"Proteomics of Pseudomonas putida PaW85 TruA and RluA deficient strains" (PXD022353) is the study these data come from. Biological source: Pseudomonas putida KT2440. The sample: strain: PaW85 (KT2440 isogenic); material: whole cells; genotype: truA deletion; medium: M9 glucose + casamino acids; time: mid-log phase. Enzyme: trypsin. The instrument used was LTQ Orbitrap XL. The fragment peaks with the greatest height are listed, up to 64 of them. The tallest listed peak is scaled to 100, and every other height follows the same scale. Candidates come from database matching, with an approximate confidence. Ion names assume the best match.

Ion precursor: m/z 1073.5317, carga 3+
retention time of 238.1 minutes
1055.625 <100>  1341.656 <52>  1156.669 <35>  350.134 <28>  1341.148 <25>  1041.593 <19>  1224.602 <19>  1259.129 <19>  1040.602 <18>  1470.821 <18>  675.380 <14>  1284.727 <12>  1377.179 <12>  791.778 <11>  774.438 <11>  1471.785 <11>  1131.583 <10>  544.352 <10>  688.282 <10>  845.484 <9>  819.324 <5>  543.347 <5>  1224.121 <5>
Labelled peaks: y6 = 675.380, y7 +V = 774.438, y8 +A = 845.484, y10 +PL = 1055.625, y11 +T = 1156.669, y12 +Q = 1284.727, y13 +W = 1470.821, b7 = 688.282, b8 +M = 819.324
Proposed sequence: SESDPTAMSGPAGNISFVWQTPLAVSATQIR
How sure: 0.90
Modifications: none; Molecular formula: C140H220N38O47S; Calculated mass: 3217.5714 Da; Bonds covered: 9 of 30; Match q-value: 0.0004; Source protein: Probable nicotinate-nucleotide adenylyltransferase (nadD, Q88DL5); Position in protein: 169-199; Organism: Pseudomonas putida; Order not shown by the fragments: S1-A7, S9-V18, P22-L23, S26-R31